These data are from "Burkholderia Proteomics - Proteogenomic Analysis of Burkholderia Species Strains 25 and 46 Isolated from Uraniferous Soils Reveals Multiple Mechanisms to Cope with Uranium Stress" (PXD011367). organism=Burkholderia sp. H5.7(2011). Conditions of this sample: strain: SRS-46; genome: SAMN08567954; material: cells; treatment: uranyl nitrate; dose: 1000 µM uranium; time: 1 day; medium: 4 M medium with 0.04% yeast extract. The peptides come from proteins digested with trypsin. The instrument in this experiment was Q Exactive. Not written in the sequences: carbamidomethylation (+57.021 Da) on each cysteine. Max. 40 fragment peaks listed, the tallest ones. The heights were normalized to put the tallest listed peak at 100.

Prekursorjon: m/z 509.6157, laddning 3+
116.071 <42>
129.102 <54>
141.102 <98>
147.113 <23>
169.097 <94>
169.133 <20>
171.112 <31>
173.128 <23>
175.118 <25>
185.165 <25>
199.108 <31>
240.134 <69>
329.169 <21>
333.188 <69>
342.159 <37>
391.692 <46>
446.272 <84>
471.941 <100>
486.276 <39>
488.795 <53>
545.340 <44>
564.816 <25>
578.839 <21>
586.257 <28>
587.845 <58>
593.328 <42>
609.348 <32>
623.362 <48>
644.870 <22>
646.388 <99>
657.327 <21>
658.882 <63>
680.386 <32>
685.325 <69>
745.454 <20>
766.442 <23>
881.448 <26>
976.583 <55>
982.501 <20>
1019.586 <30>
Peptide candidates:
  GAGERDVPVTVLGTR: 99%
Modifications: none; Calculated mass: 1525.8213 Da; Mass error: +2.6 ppm; Share of listed intensity explained: 31%; Bonds covered: 8 of 14; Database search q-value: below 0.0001; Order taken from the database: G1-D6, G13-T14
Labelled peaks: 646.39 (y6), 446.27 (y4), 685.33 (b7), 333.19 (y3), 391.69 (b8 2+), 545.34 (y5), 586.26 (b6), 881.45 (b9), 175.12 (y1), 657.33 (a7), 982.50 (b10), 745.45 (y7)